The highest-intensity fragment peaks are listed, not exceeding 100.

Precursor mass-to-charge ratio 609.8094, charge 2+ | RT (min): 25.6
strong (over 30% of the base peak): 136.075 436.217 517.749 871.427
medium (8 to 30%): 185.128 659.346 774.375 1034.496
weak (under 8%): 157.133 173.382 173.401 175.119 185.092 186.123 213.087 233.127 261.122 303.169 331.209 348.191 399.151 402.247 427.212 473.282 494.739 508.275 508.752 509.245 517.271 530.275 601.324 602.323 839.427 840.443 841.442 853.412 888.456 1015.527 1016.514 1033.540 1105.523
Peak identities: 175.119 y1, 331.209 y3, 402.247 y4, 473.282 y5, 602.323 y6, 659.346 y7, 774.375 y8, 871.427 y9, 436.217 y9 2+, 1034.496 y10, 517.749 y10 2+, 1105.523 y11, 185.128 b2, 348.191 b3, 853.412 y9-H2O, 427.212 y9-H2O 2+, 157.133 a2, 185.092 internal PD-CO, 213.087 internal PD, 233.127 internal YP-CO, 261.122 internal YP, 399.151 internal PDGE, 136.075 Y immonium
Top candidate: LAYPDGEAAGVR, probability 99%
Modified residues: none | Formula: C53H83N15O18 | Calculated mass: 1217.6041 Da | Matched intensity: 90% | Bonds covered: 10 of 11 | Protein match: D-glycero-alpha-D-manno-heptose 1-phosphate guanylyltransferase (hddC1, A0A0D8FY61) | Protein positions: 62-73 | Taxon: Ferrimicrobium acidiphilum | Precursor neutral mass: 1217.604 Da | Stretches of unproven order: G10-V11

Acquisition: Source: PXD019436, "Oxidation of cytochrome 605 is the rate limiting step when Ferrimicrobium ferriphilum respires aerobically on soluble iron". Source species: Ferrimicrobium acidiphilum DSM 19497. Conditions of this sample: run type: fraction series; strain: DSM 19497; material: cells; fraction: basic reverse phase fraction 05. Protease for the digest: trypsin. Mass spectrometer Orbitrap Fusion, fragmentation HCD.